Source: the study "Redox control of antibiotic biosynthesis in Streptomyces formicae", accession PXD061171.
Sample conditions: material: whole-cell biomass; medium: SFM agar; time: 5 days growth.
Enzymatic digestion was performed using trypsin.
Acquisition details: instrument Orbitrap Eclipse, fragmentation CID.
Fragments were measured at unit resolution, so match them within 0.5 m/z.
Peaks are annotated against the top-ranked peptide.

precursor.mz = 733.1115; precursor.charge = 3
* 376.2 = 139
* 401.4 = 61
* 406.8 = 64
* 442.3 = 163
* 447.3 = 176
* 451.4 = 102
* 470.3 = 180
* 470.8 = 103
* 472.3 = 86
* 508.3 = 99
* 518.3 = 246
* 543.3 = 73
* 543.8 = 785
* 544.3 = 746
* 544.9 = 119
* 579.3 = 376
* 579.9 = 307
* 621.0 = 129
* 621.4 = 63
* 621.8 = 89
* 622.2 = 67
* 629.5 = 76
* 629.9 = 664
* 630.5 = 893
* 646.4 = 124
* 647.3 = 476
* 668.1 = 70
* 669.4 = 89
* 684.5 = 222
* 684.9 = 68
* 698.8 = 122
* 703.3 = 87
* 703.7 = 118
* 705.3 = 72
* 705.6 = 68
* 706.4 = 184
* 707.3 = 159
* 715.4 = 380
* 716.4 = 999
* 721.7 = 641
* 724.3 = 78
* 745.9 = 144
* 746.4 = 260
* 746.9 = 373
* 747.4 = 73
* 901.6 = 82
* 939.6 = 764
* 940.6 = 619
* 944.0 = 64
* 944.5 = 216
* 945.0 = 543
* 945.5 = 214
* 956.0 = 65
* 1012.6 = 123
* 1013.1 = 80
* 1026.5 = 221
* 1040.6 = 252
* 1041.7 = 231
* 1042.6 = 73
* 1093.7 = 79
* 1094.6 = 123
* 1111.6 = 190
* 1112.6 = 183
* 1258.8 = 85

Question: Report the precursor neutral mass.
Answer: (m/z − 1.00728) × 3 = 2196.313 Da.

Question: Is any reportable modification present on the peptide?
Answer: Yes; a TMTpro tag on the N-terminus.

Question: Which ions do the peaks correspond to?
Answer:
- 401.4: y3
- 470.3: y9++
- 472.3: y4
- 543.3: y5
- 543.8: b8++
- 579.3: b9++
- 621.0: b10-H2O++
- 629.9: b10++
- 630.5: b3
- 669.4: b11-H2O++
- 684.5: y14++
- 901.6: b6
- 939.6: y9
- 1012.6: b18++
- 1040.6: y10
- 1093.7: y11-H2O
- 1094.6: y11-NH3
- 1111.6: y11
- 1258.8: b10

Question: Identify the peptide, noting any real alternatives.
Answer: {"(tmtpro)-LLVLSANAATPGEIAALLR": "99%"}